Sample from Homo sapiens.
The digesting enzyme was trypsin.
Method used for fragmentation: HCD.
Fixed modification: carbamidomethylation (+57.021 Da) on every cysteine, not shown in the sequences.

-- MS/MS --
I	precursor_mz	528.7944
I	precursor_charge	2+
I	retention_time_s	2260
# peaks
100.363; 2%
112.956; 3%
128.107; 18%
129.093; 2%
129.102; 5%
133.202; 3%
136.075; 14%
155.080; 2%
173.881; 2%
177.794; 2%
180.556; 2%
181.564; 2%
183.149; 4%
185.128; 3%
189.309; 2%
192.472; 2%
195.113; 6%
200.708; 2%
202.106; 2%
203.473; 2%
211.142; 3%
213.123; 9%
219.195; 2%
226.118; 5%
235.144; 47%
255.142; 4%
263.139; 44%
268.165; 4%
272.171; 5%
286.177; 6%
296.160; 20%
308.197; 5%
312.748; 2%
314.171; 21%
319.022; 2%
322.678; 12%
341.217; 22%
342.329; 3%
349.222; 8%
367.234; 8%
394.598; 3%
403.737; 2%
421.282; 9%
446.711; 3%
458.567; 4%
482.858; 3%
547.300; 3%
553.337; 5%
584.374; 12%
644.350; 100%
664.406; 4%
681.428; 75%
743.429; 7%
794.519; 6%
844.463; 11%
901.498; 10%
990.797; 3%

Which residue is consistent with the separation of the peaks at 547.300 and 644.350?
A difference of 97.050 is observed; it matches proline (P), residue mass 97.053.

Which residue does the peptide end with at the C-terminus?
Arginine, R.

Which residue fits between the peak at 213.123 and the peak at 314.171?
Here the gap is 101.048, a match for threonine (T) with its residue mass of 101.048.

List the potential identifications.
[+42.0106]-LGTVPQFPR (firm)

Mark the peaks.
{"272.17": "y2", "547.30": "y4", "644.35": "y5", "322.68": "y5++", "743.43": "y6", "844.46": "y7", "901.50": "y8", "213.12": "b2", "314.17": "b3", "255.14": "y2-NH3", "195.11": "b2-H2O", "296.16": "b3-H2O", "128.11": "a1", "185.13": "a2", "286.18": "a3", "226.12": "int PQ"}

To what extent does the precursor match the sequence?
Taking 528.7955 as the calculated m/z, the error equals -2.0 ppm.

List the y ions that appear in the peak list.
y2, y4, y5, y6, y7 and y8.

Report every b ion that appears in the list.
b2 and b3.